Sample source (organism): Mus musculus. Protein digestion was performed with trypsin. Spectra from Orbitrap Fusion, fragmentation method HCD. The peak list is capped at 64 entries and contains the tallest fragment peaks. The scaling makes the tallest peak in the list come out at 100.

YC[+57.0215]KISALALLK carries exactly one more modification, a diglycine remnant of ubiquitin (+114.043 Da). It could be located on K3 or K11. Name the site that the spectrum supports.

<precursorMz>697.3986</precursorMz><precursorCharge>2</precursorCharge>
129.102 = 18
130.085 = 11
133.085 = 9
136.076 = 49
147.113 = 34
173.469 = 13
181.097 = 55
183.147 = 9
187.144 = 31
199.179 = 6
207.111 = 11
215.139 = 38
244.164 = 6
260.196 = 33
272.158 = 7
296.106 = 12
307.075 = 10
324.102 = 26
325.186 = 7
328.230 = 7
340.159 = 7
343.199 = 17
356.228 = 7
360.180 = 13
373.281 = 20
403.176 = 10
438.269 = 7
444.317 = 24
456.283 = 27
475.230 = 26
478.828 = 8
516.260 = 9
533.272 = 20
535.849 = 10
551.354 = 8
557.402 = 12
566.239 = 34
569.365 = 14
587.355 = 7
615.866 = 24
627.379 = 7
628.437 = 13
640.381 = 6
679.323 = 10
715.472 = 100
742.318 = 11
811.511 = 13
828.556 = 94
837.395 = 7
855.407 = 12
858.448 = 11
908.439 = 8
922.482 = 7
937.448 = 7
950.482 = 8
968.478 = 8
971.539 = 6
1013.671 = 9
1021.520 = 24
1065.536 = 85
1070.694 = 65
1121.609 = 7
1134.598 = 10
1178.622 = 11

K3, not K11, is consistent with y1 at 147.113, y7 at 715.472 and y8 at 828.556. K3 is the modified position, so the peptide reads YC[+57.0215]K[+114.0429]ISALALLK.

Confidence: almost certain, 99%
Peak labels:
147.113 → y1
260.196 → y2
373.281 → y3
444.317 → y4
557.402 → y5
628.437 → y6
715.472 → y7
828.556 → y8
1070.694 → y9
535.849 → y9++
615.866 → y10++
324.102 → b2
566.239 → b3
679.323 → b4
837.395 → b6
950.482 → b7
1021.520 → b8
1134.598 → b9
129.102 → y1-H2O
130.085 → y1-NH3
296.106 → a2
922.482 → a7
272.158 → internal ISA
343.199 → internal SALA
356.228 → internal K[+114.0429]I
403.176 → internal C[+57.0215]K[+114.0429]
516.260 → internal C[+57.0215]K[+114.0429]I
136.076 → Y immonium